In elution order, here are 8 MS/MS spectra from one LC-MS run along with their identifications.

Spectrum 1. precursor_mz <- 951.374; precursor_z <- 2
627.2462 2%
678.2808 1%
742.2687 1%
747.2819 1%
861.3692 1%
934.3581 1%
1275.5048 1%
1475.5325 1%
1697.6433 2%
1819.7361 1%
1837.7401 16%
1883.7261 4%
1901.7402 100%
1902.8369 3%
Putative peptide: GFC[Carbamidomethyl]TGSHINADDGM[Oxidation]EM[Oxidation]K
P(correct): 90%
Calculated monoisotopic mass: 1900.7390 Da
Assignments: 627.2462 (y5), 742.2687 (y6), 747.2819 (b7), 1275.5048 (b12), 1697.6433 (y15), 1901.7402 (precursor)

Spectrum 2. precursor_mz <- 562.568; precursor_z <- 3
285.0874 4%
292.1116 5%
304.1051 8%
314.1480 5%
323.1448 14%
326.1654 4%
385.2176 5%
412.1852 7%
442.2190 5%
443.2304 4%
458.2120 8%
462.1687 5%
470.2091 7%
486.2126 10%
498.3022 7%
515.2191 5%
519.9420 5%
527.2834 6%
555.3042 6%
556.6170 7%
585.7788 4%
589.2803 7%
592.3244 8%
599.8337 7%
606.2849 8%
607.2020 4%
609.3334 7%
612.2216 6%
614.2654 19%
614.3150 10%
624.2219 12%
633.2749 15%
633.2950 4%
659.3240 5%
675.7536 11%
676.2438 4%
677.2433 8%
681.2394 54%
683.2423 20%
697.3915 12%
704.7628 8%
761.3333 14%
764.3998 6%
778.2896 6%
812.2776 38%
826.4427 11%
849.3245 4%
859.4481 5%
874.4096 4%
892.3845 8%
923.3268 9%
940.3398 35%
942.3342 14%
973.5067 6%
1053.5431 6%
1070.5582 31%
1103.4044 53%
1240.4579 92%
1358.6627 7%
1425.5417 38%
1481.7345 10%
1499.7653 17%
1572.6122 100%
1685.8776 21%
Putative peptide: IFGQHYQMGC[Carbamidomethyl]EC[Carbamidomethyl]R
P(correct): 99%
Calculated monoisotopic mass: 1684.6909 Da
Assignments: 304.1051 (y4-NH3++), 323.1448 (internal GQH), 470.2091 (internal FGQH), 607.2020 (y4-NH3), 612.2216 (y9-NH3++), 624.2219 (y4), 675.7536 (y10-H2O++), 676.2438 (y10-NH3++), 681.2394 (y5), 704.7628 (y11-NH3++), 778.2896 (y12-NH3++), 812.2776 (y6), 874.4096 (b7), 923.3268 (y7-NH3), 940.3398 (y7), 1103.4044 (y8), 1240.4579 (y9), 1425.5417 (y11), 1572.6122 (y12)
Further peaks fit a co-eluting peptide: GKWDKPFEAQLTHK (3+), giving 385.2176 (y3), 498.3022 (y4), 697.3915 (y6), 826.4427 (y7), 859.4481 (b7), 973.5067 (y8), 1070.5582 (y9), 1499.7653 (y12)

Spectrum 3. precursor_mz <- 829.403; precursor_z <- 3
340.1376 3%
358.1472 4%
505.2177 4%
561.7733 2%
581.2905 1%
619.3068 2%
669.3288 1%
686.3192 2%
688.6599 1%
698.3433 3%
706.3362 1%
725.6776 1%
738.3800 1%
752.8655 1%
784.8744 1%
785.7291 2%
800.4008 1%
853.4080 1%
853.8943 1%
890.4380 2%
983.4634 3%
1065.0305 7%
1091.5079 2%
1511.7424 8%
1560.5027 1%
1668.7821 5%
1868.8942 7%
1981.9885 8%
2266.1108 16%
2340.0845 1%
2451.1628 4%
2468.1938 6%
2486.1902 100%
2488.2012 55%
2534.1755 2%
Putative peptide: GYHFLSITGDKFHSDTVESAFK
P(correct): 90%
Calculated monoisotopic mass: 2485.1914 Da
Assignments: 340.1376 (b3-H2O), 358.1472 (b3), 505.2177 (b4), 581.2905 (y5), 698.3433 (y12++), 800.4008 (b7-H2O), 853.4080 (b15++), 983.4634 (y9), 1065.0305 (y19++), 1091.5079 (b10), 1668.7821 (y15), 1868.8942 (y17), 1981.9885 (y18), 2266.1108 (y20), 2340.0845 (b21), 2486.1902 (precursor)

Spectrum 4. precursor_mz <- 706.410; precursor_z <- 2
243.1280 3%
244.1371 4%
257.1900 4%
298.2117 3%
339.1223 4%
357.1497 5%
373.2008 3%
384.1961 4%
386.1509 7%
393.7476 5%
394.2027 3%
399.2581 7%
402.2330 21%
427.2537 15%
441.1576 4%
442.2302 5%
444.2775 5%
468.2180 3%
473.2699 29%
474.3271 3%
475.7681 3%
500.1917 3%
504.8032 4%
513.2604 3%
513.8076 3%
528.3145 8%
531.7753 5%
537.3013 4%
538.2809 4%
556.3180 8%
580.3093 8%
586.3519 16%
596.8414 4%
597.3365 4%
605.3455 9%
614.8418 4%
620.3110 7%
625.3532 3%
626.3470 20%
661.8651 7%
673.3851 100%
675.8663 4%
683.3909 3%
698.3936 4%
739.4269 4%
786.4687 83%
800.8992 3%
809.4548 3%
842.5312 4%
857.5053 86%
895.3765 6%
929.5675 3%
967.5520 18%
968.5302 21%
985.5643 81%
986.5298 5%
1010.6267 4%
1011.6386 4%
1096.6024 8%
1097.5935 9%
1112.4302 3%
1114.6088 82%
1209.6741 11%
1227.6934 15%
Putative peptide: AIIEQAISLATGPK
P(correct): 99%
Calculated monoisotopic mass: 1410.8082 Da
Assignments: 298.2117 (b3), 399.2581 (a4), 402.2330 (y4), 427.2537 (b4), 442.2302 (internal IEQA), 473.2699 (y5), 537.3013 (b5-H2O), 538.2809 (b5-NH3), 586.3519 (y6), 605.3455 (y12-H2O++), 626.3470 (b6), 673.3851 (y7), 739.4269 (b7), 786.4687 (y8), 857.5053 (y9), 967.5520 (y10-H2O), 968.5302 (y10-NH3), 985.5643 (y10), 1096.6024 (y11-H2O), 1114.6088 (y11), 1209.6741 (y12-H2O), 1227.6934 (y12)

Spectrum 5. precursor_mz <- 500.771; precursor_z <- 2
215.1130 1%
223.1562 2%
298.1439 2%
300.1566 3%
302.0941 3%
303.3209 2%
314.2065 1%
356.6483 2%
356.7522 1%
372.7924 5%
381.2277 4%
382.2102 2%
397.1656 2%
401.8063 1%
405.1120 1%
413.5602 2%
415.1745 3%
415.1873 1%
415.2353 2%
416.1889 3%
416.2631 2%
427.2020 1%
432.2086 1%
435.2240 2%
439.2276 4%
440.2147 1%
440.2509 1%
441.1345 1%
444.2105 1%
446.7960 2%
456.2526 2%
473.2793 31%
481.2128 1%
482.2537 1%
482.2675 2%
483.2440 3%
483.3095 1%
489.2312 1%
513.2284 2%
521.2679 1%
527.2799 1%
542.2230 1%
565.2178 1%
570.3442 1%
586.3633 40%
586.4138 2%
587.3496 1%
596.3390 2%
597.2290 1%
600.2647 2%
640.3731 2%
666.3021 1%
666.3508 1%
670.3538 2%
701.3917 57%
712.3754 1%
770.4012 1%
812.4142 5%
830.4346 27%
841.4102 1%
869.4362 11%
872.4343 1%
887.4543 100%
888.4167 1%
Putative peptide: LGEDLGQLR
P(correct): 99%
Calculated monoisotopic mass: 999.5349 Da
Assignments: 300.1566 (b3), 397.1656 (b4-H2O), 415.1873 (b4), 416.2631 (y3), 435.2240 (y8-H2O++), 456.2526 (y4-NH3), 473.2793 (y4), 586.3633 (y5), 701.3917 (y6), 812.4142 (y7-H2O), 830.4346 (y7), 869.4362 (y8-H2O), 887.4543 (y8)

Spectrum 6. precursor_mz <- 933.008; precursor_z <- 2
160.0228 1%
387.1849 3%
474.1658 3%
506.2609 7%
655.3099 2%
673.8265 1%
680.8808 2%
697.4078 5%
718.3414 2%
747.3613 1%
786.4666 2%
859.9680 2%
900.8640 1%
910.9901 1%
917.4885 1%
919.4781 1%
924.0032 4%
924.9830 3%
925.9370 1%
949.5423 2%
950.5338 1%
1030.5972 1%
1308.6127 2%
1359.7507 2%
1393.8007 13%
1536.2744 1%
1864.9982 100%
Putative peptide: FKETPDVVYNDIALLK
P(correct): 90%
Calculated monoisotopic mass: 1863.9982 Da
Assignments: 506.2609 (b4), 718.3414 (b6), 786.4666 (y7), 924.0032 (precursor-H2O++), 949.5423 (y8), 1030.5972 (y9-H2O), 1308.6127 (b11), 1359.7507 (y12), 1864.9982 (precursor)

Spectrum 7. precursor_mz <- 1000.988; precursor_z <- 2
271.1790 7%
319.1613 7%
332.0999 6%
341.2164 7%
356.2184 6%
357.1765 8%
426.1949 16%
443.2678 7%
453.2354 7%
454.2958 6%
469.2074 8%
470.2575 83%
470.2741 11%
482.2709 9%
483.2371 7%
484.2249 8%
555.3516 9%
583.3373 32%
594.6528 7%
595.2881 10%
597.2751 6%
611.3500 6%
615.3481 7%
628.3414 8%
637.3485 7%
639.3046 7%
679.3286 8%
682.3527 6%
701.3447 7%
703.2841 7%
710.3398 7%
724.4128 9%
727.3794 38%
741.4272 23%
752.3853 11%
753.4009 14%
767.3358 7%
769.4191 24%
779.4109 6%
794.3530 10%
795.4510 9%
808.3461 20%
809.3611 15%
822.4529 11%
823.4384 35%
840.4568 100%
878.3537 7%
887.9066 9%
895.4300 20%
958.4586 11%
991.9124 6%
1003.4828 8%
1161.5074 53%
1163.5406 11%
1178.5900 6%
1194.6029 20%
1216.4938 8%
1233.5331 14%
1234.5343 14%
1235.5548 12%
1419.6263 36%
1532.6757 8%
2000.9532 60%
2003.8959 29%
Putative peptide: LNIEIWAPEQPDNYNGK
P(correct): 90%
Calculated monoisotopic mass: 1999.9640 Da
Assignments: 341.2164 (b3), 356.2184 (internal IEI), 357.1765 (internal NIE), 426.1949 (internal APEQ), 453.2354 (b4-NH3), 470.2575 (b4), 583.3373 (b5), 741.4272 (a6), 752.3853 (b6-NH3), 769.4191 (b6), 822.4529 (b7-H2O), 840.4568 (b7), 1161.5074 (y10), 1194.6029 (b10), 2000.9532 (precursor)

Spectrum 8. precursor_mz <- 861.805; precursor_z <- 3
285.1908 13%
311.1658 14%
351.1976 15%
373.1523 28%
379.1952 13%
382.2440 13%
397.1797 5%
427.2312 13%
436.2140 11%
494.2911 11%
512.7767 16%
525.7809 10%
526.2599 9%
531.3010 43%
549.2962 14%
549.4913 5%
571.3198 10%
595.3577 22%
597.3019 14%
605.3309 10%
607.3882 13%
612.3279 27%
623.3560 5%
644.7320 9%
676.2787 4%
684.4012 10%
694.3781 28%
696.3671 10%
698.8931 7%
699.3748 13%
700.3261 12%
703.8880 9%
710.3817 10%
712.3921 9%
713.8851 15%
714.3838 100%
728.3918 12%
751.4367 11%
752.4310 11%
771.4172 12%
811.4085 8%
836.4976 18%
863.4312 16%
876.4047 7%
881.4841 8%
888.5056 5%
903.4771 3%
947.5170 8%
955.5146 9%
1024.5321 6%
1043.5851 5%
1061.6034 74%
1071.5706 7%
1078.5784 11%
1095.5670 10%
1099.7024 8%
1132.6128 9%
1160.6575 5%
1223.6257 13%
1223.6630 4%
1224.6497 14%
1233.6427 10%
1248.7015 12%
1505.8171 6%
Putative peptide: EPGIFAVPVNAAGLSVPQSAALALYK
P(correct): 90%
Calculated monoisotopic mass: 2582.4108 Da
Assignments: 379.1952 (b4-H2O), 494.2911 (y4), 526.2599 (b5-H2O), 531.3010 (y10++), 597.3019 (b6-H2O), 607.3882 (y5), 696.3671 (b7-H2O), 714.3838 (b7), 836.4976 (y8), 947.5170 (y9-NH3), 1024.5321 (b10), 1043.5851 (y10-H2O), 1061.6034 (y10), 1095.5670 (b11), 1160.6575 (y11), 1223.6257 (b13), 1505.8171 (b16-NH3)

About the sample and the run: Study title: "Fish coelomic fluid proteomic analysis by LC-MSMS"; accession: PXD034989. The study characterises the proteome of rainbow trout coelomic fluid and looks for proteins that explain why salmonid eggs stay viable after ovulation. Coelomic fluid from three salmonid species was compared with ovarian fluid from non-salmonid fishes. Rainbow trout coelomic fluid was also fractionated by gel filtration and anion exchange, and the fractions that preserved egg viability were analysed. The proteins underwent trypsin digestion. Instrument used: timsTOF Pro.